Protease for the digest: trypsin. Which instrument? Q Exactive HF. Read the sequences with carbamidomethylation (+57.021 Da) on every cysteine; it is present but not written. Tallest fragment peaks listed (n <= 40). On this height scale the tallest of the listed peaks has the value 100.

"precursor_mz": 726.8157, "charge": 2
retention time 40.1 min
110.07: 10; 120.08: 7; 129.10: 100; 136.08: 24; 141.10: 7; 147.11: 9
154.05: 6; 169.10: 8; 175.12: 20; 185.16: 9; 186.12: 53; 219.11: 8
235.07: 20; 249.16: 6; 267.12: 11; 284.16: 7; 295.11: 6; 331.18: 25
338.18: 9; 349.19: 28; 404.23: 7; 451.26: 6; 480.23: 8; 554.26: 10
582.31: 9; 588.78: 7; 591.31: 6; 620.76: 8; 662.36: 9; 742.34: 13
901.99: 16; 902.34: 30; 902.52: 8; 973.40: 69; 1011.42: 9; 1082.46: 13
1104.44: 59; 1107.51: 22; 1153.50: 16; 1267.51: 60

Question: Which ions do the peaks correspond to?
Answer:
175.12: y1 +R
338.18: y2 +Y
451.26: y3 +L
582.31: y4 +M
742.34: y5 +C
973.40: y7 +AC
1104.44: y8 +M
1267.51: y9 +Y
186.12: b2 +GK
349.19: b3 +Y
480.23: b4 +M
169.10: b2-NH3
331.18: b3-H2O
267.12: internal YM-CO
295.11: internal YM
136.08: immonium Y

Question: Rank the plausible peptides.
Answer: GKYMACCMLYR
How sure: 0.99